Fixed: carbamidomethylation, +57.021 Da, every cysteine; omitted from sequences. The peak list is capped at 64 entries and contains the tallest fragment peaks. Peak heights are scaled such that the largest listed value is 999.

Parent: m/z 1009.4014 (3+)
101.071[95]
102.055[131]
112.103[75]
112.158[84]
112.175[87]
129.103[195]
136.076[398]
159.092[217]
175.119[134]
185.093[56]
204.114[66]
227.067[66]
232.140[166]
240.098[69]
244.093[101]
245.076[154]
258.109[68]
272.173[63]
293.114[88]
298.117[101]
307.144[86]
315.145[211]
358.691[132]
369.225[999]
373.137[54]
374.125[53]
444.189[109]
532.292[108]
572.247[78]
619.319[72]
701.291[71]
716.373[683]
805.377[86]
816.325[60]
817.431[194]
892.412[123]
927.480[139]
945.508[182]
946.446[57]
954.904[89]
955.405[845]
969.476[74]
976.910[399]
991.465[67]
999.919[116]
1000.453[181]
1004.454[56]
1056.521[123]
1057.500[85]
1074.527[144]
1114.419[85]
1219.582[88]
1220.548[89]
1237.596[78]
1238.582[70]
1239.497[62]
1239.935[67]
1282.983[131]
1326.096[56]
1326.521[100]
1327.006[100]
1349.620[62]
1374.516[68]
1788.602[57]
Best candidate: not identified

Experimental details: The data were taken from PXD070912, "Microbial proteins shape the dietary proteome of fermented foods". Experimental condition: material: tempeh; extract: SDS lysate, S-Trap tryptic peptides. Peptides were generated by digestion with trypsin. Measured on Orbitrap Exploris 480 (HCD).